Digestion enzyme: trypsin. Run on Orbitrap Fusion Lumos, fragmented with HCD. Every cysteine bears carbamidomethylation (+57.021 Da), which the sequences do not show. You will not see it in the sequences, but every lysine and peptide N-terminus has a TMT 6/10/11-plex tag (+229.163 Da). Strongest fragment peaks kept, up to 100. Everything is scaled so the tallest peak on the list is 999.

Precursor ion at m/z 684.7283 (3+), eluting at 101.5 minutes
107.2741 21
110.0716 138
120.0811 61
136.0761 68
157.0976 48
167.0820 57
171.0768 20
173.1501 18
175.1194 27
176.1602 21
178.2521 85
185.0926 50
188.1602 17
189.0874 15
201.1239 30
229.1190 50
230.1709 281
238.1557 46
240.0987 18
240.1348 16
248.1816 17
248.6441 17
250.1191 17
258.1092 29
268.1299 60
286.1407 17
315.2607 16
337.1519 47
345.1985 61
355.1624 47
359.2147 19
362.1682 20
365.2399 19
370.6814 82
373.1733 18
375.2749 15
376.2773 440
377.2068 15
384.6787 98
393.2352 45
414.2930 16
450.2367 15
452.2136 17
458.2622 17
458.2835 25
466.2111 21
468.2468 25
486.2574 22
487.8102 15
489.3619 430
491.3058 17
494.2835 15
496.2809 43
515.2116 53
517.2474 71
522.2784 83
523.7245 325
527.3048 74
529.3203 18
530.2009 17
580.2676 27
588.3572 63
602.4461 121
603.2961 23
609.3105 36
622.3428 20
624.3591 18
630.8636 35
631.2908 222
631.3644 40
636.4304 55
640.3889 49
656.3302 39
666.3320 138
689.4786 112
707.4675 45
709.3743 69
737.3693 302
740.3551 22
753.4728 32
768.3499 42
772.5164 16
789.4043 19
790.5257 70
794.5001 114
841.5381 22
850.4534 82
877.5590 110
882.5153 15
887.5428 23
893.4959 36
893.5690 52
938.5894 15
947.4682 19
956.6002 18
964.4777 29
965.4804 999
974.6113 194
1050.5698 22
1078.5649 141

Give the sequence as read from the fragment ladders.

At charge 3+, a precursor m/z of 684.7283 gives a neutral mass of 2051.163 Da.

y ladder, starting at 19.018 for water plus a proton, read from the C-terminus:
y1 376.2773: +357.2595 = K(+229.16)
y2 489.3619: +113.0846 = L/I
y3 602.4461: +113.0842 = L/I
y4 689.4786: +87.0325 = S
y5 790.5257: +101.0471 = T
y6 877.5590: +87.0333 = S
y7 974.6113: +97.0523 = P
MH+ minus the last y ion: 1077.56 = a stretch that the mass alone does not identify

Take a proton (1.007) as the start and read the b series from the N-terminus:
b1 393.2352: +392.2279 = Y with the terminal +229.16
b2 522.2784: +129.0432 = E
b3 609.3105: +87.0321 = S
b4 666.3320: +57.0215 = G
b5 737.3693: +71.0373 = A
b6 850.4534: +113.0841 = L/I
b7 965.4804: +115.0270 = D
b8 1078.5649: +113.0845 = L/I

The peptide comes out as YESGALDIPSTSLIK, calculated mass 2051.156 Da. The ladders do not distinguish L from I.

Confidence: secure
Peak annotations:
376.2773 y1+
489.3619 y2+
602.4461 y3+
689.4786 y4+
790.5257 y5+
877.5590 y6+
974.6113 y7+
487.8102 y7++
393.2352 b1+
522.2784 b2+
609.3105 b3+
666.3320 b4+
737.3693 b5+
850.4534 b6+
965.4804 b7+
1078.5649 b8+
772.5164 y5-H2O+
956.6002 y7-H2O+
947.4682 b7-H2O+
365.2399 a1+
494.2835 a2+
709.3743 a5+
1050.5698 a8+
157.0976 PS-CO internal
167.0820 PS-H2O internal
171.0768 ST-H2O internal
185.0926 PS internal
189.0874 ST internal
201.1239 SL internal
229.1190 LD internal
268.1299 PST-H2O internal
286.1407 PST internal
373.1733 PSTS internal
486.2574 PSTSL internal
136.0761 immonium Y
230.1709 intact tag